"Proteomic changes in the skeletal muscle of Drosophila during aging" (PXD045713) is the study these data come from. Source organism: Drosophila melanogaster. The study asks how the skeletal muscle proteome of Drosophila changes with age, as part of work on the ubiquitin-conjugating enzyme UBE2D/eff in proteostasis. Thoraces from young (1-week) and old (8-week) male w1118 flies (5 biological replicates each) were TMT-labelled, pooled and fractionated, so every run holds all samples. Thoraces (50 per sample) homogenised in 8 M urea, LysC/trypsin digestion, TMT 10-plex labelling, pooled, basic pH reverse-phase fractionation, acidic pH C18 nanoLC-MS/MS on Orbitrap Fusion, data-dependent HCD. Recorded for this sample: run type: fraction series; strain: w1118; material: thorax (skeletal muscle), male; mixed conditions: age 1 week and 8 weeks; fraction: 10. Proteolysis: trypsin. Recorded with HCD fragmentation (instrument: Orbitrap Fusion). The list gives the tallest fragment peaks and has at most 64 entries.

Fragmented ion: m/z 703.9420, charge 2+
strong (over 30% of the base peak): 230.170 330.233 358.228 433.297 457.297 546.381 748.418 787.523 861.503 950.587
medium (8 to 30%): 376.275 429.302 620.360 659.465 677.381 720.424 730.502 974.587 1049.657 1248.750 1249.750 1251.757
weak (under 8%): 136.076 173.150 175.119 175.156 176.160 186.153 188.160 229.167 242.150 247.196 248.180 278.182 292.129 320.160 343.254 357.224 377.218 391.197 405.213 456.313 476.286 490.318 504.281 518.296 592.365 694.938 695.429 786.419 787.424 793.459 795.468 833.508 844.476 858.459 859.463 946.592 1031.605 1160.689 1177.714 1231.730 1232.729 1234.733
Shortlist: {"(tmt)-QVYGALIGK(tmt)": 0.99}
Calculated monoisotopic mass: 1405.8699 Da
Precursor mass error: -0.3 ppm
Backbone bonds with an ion: 8 of 8
Source protein: COP9 signalosome complex subunit 6 (CSN6, Q9VCY3)
Protein's organism: Drosophila melanogaster
Neutral mass: 1405.869 Da
Residues the ladder does not order: none
Annotation: 136.076: Y immonium | 230.170: tag ion | 242.150: int GAL | 292.129: int YGA | 320.160: int VYG | 330.233: y4^2 | 358.228: b1 | 376.275: y1 | 391.197: int VYGA | 405.213: int YGAL | 429.302: a2 | 433.297: y2 | 457.297: b2 | 546.381: y3 | 592.365: a3 | 620.360: b3 | 659.465: y4 | 677.381: b4 | 694.938: precursor-H2O^2 | 695.429: precursor-NH3^2 | 720.424: a5 | 730.502: y5 | 748.418: b5 | 787.523: y6 | 833.508: a6 | 844.476: b6-NH3 | 861.503: b6 | 946.592: a7 | 950.587: y7 | 974.587: b7 | 1031.605: b8 | 1049.657: y8